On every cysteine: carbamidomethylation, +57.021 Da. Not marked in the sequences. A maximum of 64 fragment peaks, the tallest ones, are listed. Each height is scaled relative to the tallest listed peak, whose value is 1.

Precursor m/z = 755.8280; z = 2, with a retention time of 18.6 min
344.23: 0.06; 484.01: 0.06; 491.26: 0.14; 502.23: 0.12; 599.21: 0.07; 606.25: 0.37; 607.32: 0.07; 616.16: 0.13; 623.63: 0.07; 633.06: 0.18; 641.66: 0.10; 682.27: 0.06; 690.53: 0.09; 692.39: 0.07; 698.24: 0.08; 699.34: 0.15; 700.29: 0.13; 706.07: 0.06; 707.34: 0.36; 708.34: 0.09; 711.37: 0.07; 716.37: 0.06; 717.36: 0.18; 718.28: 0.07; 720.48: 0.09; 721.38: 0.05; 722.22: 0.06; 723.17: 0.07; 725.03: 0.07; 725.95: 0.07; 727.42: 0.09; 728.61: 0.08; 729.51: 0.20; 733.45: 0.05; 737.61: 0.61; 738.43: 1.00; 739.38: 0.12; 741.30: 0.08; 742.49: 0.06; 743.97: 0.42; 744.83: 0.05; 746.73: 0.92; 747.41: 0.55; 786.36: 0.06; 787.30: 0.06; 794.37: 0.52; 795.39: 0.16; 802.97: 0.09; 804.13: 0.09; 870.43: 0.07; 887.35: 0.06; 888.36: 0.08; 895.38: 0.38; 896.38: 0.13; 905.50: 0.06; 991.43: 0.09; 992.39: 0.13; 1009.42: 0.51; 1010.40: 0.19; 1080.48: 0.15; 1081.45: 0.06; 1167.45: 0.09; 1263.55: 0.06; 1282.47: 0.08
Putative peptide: LDDSANTSTN(deam)NETK 85% / LDDSANTSTNN(deam)ETK 15%
The fragments leave the site open.
PTMs: deamidation on N10 | Elemental formula: C58H95N17O30 | Calculated monoisotopic mass: 1509.6431 Da | Mass error: -1.1 ppm | Share of listed intensity explained: 52% | Neutral mass: 1509.641 Da | Residues whose order the peaks leave open: L1-D2, N11-E12, T13-K14
Marked peaks (best match): 491.26: y4 | 606.25: y5 | 707.34: y6 | 794.37: y7 | 895.38: y8 | 1009.42: y9 | 1080.48: y10 | 1167.45: y11 | 1282.47: y12 | 344.23: b3 | 502.23: b5 | 616.16: b6 | 717.36: b7 | 905.50: b9 | 1263.55: b12 | 991.43: y9-H2O | 599.21: b6-NH3 | 786.36: b8-H2O | 887.35: b9-H2O | 888.36: b9-NH3 | 699.34: b7-H2O or y13 2+ | 992.39: y9-NH3 or a10 | 746.73: prec-H2O 2+ | 607.32: y5 iso1 | 708.34: y6 iso1 | 718.28: b7 iso1 | 795.39: y7 iso1 | 896.38: y8 iso1 | 1010.40: y9 iso1 | 1081.45: y10 iso1

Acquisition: The analysed material came from Magallana gigas. Experimental condition: material: gill mitochondria; extract: phosphoprotein-enriched mitochondrial proteins. For digestion, trypsin was used. Fragmentation by CID. MS2 resolution: low (0.5 m/z tolerance).